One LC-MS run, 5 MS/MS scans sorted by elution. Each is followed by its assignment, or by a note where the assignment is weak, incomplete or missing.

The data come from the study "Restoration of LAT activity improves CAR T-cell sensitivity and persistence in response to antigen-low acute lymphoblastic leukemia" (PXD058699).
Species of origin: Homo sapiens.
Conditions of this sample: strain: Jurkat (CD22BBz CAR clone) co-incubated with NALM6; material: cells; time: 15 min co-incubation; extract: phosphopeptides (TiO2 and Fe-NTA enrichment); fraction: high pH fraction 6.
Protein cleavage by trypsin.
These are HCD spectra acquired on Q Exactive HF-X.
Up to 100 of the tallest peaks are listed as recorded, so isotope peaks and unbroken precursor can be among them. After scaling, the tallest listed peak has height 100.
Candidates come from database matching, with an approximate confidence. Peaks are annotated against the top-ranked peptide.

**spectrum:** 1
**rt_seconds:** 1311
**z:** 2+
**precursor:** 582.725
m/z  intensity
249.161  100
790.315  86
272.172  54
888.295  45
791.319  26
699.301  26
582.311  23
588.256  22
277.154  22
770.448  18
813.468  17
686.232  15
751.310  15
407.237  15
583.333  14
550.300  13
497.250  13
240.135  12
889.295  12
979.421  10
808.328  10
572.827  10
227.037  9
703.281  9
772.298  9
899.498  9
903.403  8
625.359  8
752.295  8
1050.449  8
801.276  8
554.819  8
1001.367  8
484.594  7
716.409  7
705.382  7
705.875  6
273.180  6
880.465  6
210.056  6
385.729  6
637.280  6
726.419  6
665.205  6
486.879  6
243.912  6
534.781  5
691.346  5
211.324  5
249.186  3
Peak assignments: {"249.161": "a2+", "272.172": "y2+", "277.154": "b2+", "588.256": "y5-H3PO4+", "686.232": "y5+", "703.281": "y6-H3PO4+", "790.315": "y7-H3PO4+", "791.319": "y7-H3PO4+ isotope", "888.295": "y7+", "889.295": "y7+ isotope", "903.403": "y8-H3PO4+", "1001.367": "y8+"}
Candidates, best first:
#1 YLSDSC[Carbamidomethyl]S[Phospho]PR [likely]
#2 YLSDS[Phospho]C[Carbamidomethyl]SPR [unlikely]
Same sequence; the site is what is uncertain.
Protein match: Conserved oligomeric Golgi complex subunit 7 (COG7, P83436)
Precursor neutral mass: 1163.435 Da

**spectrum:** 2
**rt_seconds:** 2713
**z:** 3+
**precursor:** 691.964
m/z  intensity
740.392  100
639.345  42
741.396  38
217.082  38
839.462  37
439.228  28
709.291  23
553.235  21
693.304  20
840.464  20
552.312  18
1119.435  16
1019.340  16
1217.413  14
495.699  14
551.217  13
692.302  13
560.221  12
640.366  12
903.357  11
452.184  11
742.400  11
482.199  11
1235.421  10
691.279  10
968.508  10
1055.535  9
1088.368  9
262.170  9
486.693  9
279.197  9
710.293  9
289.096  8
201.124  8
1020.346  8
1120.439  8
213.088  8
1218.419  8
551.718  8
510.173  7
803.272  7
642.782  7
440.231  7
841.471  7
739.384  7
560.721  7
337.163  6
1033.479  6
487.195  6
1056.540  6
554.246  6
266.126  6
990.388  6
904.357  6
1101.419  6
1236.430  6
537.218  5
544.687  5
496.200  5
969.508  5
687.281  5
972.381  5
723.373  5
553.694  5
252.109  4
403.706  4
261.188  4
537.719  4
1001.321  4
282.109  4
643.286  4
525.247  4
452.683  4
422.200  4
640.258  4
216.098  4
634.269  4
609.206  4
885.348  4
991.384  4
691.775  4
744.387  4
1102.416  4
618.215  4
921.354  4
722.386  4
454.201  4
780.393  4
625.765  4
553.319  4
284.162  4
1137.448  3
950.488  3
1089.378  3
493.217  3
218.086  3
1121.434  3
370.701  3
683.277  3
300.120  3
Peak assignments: -
Candidates, best first: no peptide assigned
Precursor neutral mass: 2072.870 Da

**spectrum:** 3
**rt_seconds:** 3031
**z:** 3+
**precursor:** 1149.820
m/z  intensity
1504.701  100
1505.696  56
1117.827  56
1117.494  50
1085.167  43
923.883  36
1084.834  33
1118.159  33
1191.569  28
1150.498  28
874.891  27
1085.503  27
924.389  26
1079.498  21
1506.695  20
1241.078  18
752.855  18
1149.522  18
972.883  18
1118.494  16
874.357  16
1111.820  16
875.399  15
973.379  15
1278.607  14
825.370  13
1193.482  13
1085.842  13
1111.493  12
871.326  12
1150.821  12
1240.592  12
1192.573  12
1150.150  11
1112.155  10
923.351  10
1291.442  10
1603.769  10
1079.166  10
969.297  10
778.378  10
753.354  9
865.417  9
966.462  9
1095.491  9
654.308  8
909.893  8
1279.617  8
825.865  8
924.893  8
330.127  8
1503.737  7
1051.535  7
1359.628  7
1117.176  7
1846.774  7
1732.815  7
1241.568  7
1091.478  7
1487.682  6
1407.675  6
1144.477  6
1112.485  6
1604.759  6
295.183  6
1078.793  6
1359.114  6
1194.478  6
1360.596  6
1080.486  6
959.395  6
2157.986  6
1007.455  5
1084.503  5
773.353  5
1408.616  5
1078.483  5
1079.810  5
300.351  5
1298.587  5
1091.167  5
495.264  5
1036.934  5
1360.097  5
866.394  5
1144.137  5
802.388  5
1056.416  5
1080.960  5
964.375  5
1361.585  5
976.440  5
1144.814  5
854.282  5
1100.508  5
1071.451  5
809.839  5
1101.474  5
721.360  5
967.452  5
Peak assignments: -
Candidates, best first: no peptide assigned
Precursor neutral mass: 3446.438 Da

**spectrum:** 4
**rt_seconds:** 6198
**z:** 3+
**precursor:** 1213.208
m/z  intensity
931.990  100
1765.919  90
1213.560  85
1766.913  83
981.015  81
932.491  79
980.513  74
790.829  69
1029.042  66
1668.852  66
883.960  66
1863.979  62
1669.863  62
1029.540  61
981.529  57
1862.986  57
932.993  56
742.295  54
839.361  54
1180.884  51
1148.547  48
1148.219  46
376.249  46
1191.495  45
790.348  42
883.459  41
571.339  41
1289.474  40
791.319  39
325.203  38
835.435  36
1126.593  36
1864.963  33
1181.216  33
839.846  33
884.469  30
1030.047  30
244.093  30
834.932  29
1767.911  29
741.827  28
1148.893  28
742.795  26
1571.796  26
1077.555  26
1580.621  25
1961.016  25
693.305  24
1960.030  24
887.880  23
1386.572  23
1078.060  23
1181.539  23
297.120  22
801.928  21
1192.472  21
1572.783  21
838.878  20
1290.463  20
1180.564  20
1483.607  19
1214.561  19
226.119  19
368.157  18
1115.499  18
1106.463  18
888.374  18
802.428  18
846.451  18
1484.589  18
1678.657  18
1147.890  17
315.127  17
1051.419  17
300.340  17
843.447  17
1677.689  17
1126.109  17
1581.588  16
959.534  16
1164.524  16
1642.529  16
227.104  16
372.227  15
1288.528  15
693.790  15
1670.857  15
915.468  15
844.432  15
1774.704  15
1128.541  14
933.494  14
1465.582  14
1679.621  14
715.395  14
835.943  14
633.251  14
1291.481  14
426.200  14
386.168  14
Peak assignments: -
Candidates, best first: no reliable match
Precursor neutral mass: 3636.602 Da

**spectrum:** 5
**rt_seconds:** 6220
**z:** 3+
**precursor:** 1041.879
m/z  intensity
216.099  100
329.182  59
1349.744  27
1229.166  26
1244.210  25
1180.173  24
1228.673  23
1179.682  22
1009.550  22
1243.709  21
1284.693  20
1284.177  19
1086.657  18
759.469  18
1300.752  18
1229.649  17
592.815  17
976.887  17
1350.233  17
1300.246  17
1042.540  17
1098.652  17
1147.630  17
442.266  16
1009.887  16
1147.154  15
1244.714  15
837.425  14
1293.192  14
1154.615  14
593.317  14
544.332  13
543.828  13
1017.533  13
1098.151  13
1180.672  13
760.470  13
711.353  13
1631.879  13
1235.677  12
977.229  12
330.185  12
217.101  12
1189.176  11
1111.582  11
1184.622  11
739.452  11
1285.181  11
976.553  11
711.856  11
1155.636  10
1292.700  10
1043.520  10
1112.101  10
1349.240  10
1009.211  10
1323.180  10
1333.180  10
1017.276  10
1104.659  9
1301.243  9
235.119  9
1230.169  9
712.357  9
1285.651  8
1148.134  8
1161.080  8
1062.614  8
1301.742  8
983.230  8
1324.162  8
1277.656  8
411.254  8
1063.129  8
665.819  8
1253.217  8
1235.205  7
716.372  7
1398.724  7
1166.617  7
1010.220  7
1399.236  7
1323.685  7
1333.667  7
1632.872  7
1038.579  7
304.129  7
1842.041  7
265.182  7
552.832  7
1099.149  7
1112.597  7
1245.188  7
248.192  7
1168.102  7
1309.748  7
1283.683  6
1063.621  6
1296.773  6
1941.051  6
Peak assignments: -
Candidates, best first: unidentified
Precursor neutral mass: 3122.615 Da